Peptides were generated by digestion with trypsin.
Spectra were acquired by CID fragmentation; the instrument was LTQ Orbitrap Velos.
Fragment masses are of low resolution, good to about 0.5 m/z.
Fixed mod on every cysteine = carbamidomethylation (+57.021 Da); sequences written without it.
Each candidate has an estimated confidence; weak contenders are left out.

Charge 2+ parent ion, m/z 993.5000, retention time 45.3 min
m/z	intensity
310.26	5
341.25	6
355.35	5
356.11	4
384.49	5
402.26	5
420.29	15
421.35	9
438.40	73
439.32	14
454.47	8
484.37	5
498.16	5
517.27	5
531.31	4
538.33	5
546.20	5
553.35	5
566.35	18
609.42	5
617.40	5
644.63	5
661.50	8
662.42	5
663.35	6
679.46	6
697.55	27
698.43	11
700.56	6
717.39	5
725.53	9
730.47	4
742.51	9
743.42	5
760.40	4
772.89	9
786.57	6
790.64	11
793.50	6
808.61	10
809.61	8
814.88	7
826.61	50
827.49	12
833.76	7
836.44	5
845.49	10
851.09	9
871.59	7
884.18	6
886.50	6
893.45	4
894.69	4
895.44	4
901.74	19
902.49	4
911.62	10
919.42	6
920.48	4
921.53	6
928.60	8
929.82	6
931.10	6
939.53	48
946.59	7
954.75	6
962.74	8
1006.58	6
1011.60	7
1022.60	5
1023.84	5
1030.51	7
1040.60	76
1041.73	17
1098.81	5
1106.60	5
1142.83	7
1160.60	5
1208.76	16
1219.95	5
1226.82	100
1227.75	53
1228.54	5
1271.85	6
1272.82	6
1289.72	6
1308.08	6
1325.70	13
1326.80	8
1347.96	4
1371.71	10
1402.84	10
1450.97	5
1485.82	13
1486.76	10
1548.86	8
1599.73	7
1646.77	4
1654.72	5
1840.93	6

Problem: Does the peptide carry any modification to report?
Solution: No, there is none to report.

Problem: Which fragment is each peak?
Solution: 341.25 (y3) | 420.29 (y4-H2O) | 438.40 (y4) | 439.32 (y4 iso1) | 484.37 (b5-NH3) | 566.35 (y5) | 661.50 (b6) | 679.46 (y6-H2O) | 697.55 (y6) | 698.43 (y6 iso1) | 742.51 (b7-H2O) | 760.40 (b7) | 808.61 (y7-H2O) | 826.61 (y7) | 827.49 (y7 iso1) | 851.09 (y14^2) | 901.74 (y15^2) | 911.62 (b16-H2O^2) | 921.53 (y8-H2O) | 928.60 (b8-H2O) | 939.53 (y8) | 946.59 (b8) | 1022.60 (y9-H2O) | 1030.51 (b9-NH3) | 1040.60 (y9) | 1041.73 (y9 iso1) | 1160.60 (b10) | 1208.76 (y10-H2O) | 1226.82 (y10) | 1227.75 (y10 iso1) | 1289.72 (b11) | 1325.70 (y11) | 1326.80 (y11 iso1) | 1402.84 (b12-H2O) | 1485.82 (y12) | 1486.76 (y12 iso1) | 1548.86 (b13) | 1599.73 (y13)

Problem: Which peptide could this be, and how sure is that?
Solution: ALTTNCVWTIEMKPGHK
Estimated confidence: 99%

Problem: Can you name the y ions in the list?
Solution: y3, y4, y5, y6, y7, y8, y9, y10, y11, y12, y13, y14 and y15.

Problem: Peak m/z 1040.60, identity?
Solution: m/z 1040.60 is labelled y9, which refers to the last 9 residues (TIEMKPGHK), charge 1+.

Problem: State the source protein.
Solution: Seminal plasma sperm motility inhibitor (SPMI, Q28920), residues 46 to 62 (shared; other genes: 13).

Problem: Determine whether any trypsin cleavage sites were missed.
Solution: Count: 0.